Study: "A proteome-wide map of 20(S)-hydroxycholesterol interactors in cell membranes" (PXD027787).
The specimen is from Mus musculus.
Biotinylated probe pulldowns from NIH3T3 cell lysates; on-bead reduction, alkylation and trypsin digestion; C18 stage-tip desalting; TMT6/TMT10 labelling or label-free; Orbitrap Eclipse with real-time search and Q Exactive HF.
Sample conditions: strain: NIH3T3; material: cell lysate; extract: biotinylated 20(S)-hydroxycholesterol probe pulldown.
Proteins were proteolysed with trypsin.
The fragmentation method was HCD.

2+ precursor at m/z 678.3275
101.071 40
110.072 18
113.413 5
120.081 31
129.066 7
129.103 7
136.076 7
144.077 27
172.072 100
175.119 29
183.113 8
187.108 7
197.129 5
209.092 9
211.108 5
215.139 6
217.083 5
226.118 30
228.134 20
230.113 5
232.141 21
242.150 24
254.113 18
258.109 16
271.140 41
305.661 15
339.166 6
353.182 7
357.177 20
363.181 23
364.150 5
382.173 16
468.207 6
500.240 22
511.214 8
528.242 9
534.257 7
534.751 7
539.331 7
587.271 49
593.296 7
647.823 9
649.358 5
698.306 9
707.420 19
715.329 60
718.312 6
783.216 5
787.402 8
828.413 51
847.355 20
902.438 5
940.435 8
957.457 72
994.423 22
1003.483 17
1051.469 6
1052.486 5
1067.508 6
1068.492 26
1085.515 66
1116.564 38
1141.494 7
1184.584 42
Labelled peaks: 175.119 = y1, 232.141 = y2, 363.181 = y3, 500.240 = y4, 587.271 = y5, 715.329 = y6, 828.413 = y7, 957.457 = y8, 1085.515 = y9, 1184.584 = y10, 172.072 = b1, 271.140 = b2, 528.242 = b4, 698.306 = y6-NH3, 940.435 = y8-NH3, 1067.508 = y9-H2O, 1068.492 = y9-NH3, 534.257 = y9-H2O²⁺, 534.751 = y9-NH3²⁺, 254.113 = b2-NH3, 382.173 = b3-NH3, 511.214 = b4-NH3, 144.077 = a1, 228.134 = VQ internal, 230.113 = QE-CO internal, 242.150 = IQ internal, 258.109 = QE internal, 339.166 = VQE-H2O internal, 357.177 = VQE internal, 101.071 = Imm-Q, 110.072 = Imm-H
Likeliest peptide: (carb)-QVQEIQSHMGR
Confidence: medium